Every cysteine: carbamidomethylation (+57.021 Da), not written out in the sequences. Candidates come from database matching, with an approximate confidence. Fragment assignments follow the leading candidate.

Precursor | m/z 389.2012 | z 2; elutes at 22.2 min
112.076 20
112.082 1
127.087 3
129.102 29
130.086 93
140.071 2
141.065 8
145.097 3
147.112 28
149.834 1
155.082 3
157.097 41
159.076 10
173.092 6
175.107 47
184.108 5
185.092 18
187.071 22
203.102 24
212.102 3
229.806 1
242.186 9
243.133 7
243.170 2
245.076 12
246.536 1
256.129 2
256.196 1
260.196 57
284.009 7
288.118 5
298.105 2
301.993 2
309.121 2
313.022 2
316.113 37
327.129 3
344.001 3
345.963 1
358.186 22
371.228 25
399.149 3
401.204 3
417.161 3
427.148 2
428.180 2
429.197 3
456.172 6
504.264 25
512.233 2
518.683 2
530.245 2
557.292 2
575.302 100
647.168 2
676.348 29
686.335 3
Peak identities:
- 147.11: y1 +K
- 260.20: y2 +L
- 504.26: y4 +DE
- 575.30: y5 +A
- 676.35: y6 +T
- 203.10: b2 +TT
- 129.10: y1-H2O
- 130.09: y1-NH3
- 242.19: y2-H2O
- 243.17: y2-NH3
- 371.23: y3-H2O
- 557.29: y5-H2O
- 185.09: b2-H2O
- 256.13: b3-H2O
- 175.11: a2
- 145.10: internal-TA-CO
- 155.08: internal-TA-H2O
- 159.08: internal-AD-CO
- 173.09: internal-TA
- 187.07: internal-AD
- 243.13: internal-EL
- 245.08: internal-DE
- 288.12: internal-TAD
- 298.11: internal-ADE-H2O
- 316.11: internal-ADE
- 417.16: internal-TADE
- 429.20: internal-ADEL
Top candidate: TTADELK
ID confidence: 0.99
Alternatives: none close
PTMs: none
Molecular formula: C32H56N8O14
Calculated mass: 776.3916 Da
Mass error: -4.8 ppm
Share of listed intensity explained: 79%
Bond coverage: 5 of 6
From protein: Ras association domain-containing protein 8 (RASSF8, Q8NHQ8)
Residues: 161-167
Protein's organism: Homo sapiens

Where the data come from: Species of origin: Homo sapiens. Proteins were cut into peptides with trypsin. Ion dissociation was performed by HCD.